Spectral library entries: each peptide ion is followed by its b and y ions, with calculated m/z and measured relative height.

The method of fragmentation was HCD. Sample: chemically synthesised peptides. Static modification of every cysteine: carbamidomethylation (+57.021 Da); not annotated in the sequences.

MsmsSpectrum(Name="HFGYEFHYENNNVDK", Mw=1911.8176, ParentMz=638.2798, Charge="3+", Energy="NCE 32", data=[(1279.5702,45,"y10"),(1210.4952,29,"b9"),(1132.5018,114,"y9"),(1081.4526,37,"b8"),(995.4429,511,"y8"),(918.3893,117,"b7"),(888.3867,338,"y14++"),(883.8633,57,"b14++"),(832.3795,292,"y7"),(826.3499,51,"b13++"),(814.8524,319,"y13++"),(786.3417,46,"y12++"),(781.3304,618,"b6"),(776.8157,309,"b12++"),(719.7942,327,"b11++"),(704.8101,42,"y11++"),(703.3369,174,"y6"),(662.7727,203,"b10++"),(640.2888,170,"y10++"),(634.2620,389,"b5"),(605.7513,140,"b9++"),(589.2940,308,"y5"),(566.7545,278,"y9++"),(541.2300,83,"b8++"),(505.2194,109,"b4"),(498.2251,35,"y8++"),(475.2511,63,"y4"),(459.6983,354,"b7++"),(361.2082,113,"y3"),(342.1561,53,"b3"),(317.6346,13,"b5++"),(285.1346,999,"b2"),(262.1397,688,"y2"),(147.1128,434,"y1")])

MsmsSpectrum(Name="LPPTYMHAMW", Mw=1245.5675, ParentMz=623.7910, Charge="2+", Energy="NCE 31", data=[(1133.4907,84,"y9"),(1042.4849,21,"b9"),(1036.4379,968,"y8"),(939.3851,78,"y7"),(911.4444,40,"b8"),(840.4073,20,"b7"),(838.3375,93,"y6"),(703.3484,14,"b6"),(675.2742,74,"y5"),(567.2490,999,"y9++"),(544.2336,251,"y4"),(521.7461,7,"b9++"),(518.7226,182,"y8++"),(456.2258,65,"b8++"),(420.7073,42,"b7++"),(407.1747,19,"y3"),(336.1376,208,"y2"),(308.1969,11,"b3"),(211.1441,471,"b2"),(205.0972,309,"y1")])

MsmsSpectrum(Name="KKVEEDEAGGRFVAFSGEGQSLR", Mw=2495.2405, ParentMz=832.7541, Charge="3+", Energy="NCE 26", data=[(1184.5801,34,"y22++"),(1120.5326,207,"y21++"),(1070.9983,86,"y20++"),(1051.5167,10,"y10"),(1006.4771,48,"y19++"),(980.4796,14,"y9"),(968.9736,8,"b18++"),(941.9557,44,"y18++"),(884.4423,58,"y17++"),(875.9416,9,"b16++"),(858.4203,9,"b7"),(833.4112,999,"y8"),(832.4255,592,"b15++"),(819.9210,35,"y16++"),(784.4024,21,"y15++"),(758.8914,22,"b14++"),(746.3792,9,"y7"),(729.3777,15,"b6"),(723.3728,17,"b13++"),(673.8386,9,"b12++"),(614.3508,9,"b5"),(600.3044,12,"b11++"),(560.3151,9,"y5"),(485.3082,14,"b4"),(356.2656,24,"b3"),(257.1972,42,"b2"),(175.1190,12,"y1"),(129.1022,56,"b2++")])

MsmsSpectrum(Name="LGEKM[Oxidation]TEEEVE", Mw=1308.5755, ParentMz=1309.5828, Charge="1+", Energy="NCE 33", data=[(1162.5297,413,"b10"),(1063.4612,624,"b9"),(1010.4347,173,"y8"),(934.4186,442,"b8"),(805.3760,687,"b7"),(735.3043,85,"y6"),(676.3334,410,"b6"),(575.2858,891,"b5"),(428.2504,999,"b4"),(300.1554,779,"b3"),(247.1288,95,"y2"),(171.1128,314,"b2"),(148.0604,127,"y1")])

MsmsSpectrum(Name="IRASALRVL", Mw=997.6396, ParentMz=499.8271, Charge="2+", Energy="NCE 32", data=[(729.4617,387,"y7"),(658.4246,94,"y6"),(612.3828,88,"b6"),(571.3926,40,"y5"),(499.2987,216,"b5"),(443.2851,999,"y8++"),(434.2798,35,"b8++"),(428.2616,20,"b4"),(387.2714,51,"y3"),(384.7456,266,"b7++"),(270.1924,69,"b2"),(231.1703,43,"y2"),(132.1019,116,"y1")])

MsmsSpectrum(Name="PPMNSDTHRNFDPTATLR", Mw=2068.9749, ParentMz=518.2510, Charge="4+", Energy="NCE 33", data=[(938.4420,54,"y16++"),(872.9217,95,"y15++"),(815.9003,20,"y14++"),(805.8544,38,"b14++"),(755.3306,54,"b13++"),(714.8707,52,"y12++"),(706.8042,999,"b12++"),(664.3469,59,"y11++"),(658.3882,766,"y6"),(649.2908,107,"b11++"),(642.2552,306,"b6"),(595.8174,46,"y10++"),(575.7565,58,"b10++"),(561.3355,497,"y5"),(517.7669,76,"y9++"),(503.8895,20,"b13+++"),(476.9163,16,"y12+++"),(471.5386,746,"b12+++"),(460.2878,869,"y4"),(440.1962,39,"b4"),(433.1963,38,"b11+++"),(389.2507,328,"y3"),(384.1735,22,"b10+++"),(329.6978,210,"y6++"),(288.2030,101,"y2"),(195.1128,32,"b2"),(175.1190,274,"y1")])

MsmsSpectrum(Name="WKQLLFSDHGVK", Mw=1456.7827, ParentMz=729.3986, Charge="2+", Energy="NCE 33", data=[(1143.6157,986,"y10"),(1015.5571,928,"y9"),(902.4730,920,"y8"),(789.3890,900,"y7"),(669.4083,160,"b5"),(642.3206,435,"y6"),(636.3589,366,"y11++"),(606.8116,53,"b10++"),(556.3242,139,"b4"),(555.2885,185,"y5"),(443.2401,744,"b3"),(440.2616,999,"y4"),(315.1815,619,"b2"),(303.2027,232,"y3"),(246.1812,73,"y2"),(147.1128,216,"y1")])

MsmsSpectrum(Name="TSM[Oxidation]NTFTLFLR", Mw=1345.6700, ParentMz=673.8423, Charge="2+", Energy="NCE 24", data=[(1158.5975,211,"y9"),(1011.5622,841,"y8"),(897.5193,630,"y7"),(796.4716,999,"y6"),(649.4032,851,"y5"),(623.3184,271,"y10++"),(579.8024,475,"y9++"),(551.2130,270,"b5"),(548.3555,473,"y4"),(450.1653,320,"b4"),(435.2714,764,"y3"),(288.2030,347,"y2"),(189.0870,148,"b2"),(175.1190,363,"y1")])

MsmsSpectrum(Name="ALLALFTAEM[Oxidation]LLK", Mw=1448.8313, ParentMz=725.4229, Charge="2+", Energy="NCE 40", data=[(1152.6333,46,"y10"),(1081.5962,55,"y9"),(968.5121,124,"y8"),(821.4437,126,"y7"),(720.3961,73,"y6"),(649.3589,66,"y5"),(520.3163,86,"y4"),(482.3337,14,"b5"),(373.2809,86,"y3"),(369.2496,293,"b4"),(298.2125,832,"b3"),(260.1969,117,"y2"),(185.1284,999,"b2"),(147.1128,168,"y1")])

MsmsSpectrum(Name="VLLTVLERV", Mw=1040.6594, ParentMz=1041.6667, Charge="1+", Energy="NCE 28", data=[(942.5983,999,"y8"),(924.5877,172,"b8"),(768.4866,42,"b7"),(639.4440,42,"b6"),(526.3599,90,"b5"),(427.2915,71,"b4"),(274.1874,175,"y2")])

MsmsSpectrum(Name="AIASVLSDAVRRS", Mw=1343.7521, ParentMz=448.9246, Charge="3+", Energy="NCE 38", data=[(903.5007,41,"y8"),(790.4166,69,"y7"),(703.3846,43,"y6"),(637.3647,24,"y12++"),(588.3576,65,"y5"),(580.8228,999,"y11++"),(545.3042,422,"y10++"),(501.7882,312,"y9++"),(452.2540,231,"y8++"),(418.2521,10,"y3"),(395.7119,71,"y7++"),(352.1959,55,"y6++"),(343.1976,9,"b4"),(294.6824,561,"y5++"),(262.1510,61,"y2"),(256.1656,45,"b3"),(209.6297,4,"y3++"),(185.1284,386,"b2"),(106.0499,25,"y1")])

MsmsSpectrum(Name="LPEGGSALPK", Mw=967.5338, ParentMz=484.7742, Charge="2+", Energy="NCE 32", data=[(855.4570,103,"y9"),(758.4043,223,"y8"),(725.3828,23,"b8"),(629.3617,209,"y7"),(612.2988,102,"b7"),(428.2322,999,"y9++"),(340.1867,19,"b3"),(244.1656,313,"y2"),(211.1441,94,"b2"),(147.1128,127,"y1")])

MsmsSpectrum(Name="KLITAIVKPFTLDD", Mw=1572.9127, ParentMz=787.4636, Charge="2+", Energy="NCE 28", data=[(1445.8250,191,"y13"),(1332.7410,624,"y12"),(1325.8555,54,"b12"),(1219.6569,911,"y11"),(1212.7715,97,"b11"),(1118.6093,546,"y10"),(1111.7238,129,"b10"),(1047.5721,627,"y9"),(934.4880,672,"y8"),(867.6026,330,"b8"),(835.4196,624,"y7"),(739.5076,701,"b7"),(720.9449,999,"b13++"),(707.3246,956,"y6"),(663.4314,371,"b12++"),(640.4392,705,"b6"),(610.2719,23,"y5"),(606.8893,148,"b11++"),(527.3552,657,"b5"),(463.2035,96,"y4"),(456.3181,246,"b4"),(362.1558,110,"y3"),(355.2704,783,"b3"),(249.0717,231,"y2"),(242.1863,413,"b2"),(134.0448,19,"y1")])